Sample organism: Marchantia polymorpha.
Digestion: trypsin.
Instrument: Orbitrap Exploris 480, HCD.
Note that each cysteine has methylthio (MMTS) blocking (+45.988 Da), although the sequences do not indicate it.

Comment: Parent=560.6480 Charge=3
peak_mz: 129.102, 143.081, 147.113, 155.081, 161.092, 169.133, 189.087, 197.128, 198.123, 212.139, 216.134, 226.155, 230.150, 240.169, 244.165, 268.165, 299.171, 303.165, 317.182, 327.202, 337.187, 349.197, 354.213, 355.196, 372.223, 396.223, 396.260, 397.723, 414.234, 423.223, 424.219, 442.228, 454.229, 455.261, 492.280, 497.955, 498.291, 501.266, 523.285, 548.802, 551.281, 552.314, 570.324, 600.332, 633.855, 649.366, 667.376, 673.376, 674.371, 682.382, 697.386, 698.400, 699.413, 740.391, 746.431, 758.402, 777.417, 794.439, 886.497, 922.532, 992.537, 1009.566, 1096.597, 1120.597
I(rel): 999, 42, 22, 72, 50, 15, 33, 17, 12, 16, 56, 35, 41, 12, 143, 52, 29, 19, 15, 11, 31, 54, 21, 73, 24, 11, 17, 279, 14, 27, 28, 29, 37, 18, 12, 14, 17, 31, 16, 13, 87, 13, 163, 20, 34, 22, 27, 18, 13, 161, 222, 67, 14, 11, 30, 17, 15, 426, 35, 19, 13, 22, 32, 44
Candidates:
1. STKPGLSSKPPVEQPK [0.99]
Modified residues: none
Formula: C74H126N20O24
Calculated mass: 1678.9254 Da
Error: -1.9 ppm
Intensity explained: 91%
Precursor neutral mass: 1678.922 Da
Peaks accounted for:
147.113: y1
244.165: y2
372.223: y3
501.266: y4
600.332: y5
697.386: y6
349.197: y6 2+
794.439: y7
397.723: y7 2+
922.532: y8
1009.566: y9
1096.597: y10
548.802: y10 2+
633.855: y12 2+
682.382: y13 2+
746.431: y14 2+
497.955: y14 3+
189.087: b2
317.182: b3
414.234: b4
758.402: b8
886.497: b9
492.280: b10 2+
129.102: y1-H2O
226.155: y2-H2O
354.213: y3-H2O
355.196: y3-NH3
777.417: y7-NH3
992.537: y9-NH3
673.376: y13-H2O 2+
299.171: b3-H2O
396.223: b4-H2O
454.229: b5-NH3
740.391: b8-H2O
161.092: a2
155.081: int(PG)
169.133: int(PV-CO)
197.128: int(PV)
198.123: int(SK-H2O)
212.139: int(TK-H2O)
216.134: int(SK)
230.150: int(TK)
268.165: int(PGL)
303.165: int(SSK)
327.202: int(TKP)
396.260: int(KPGL)
423.223: int(PPVE)
442.228: int(PGLSS)
551.281: int(PPVEQ)
570.324: int(PGLSSK)
498.291: y14 3+ 13C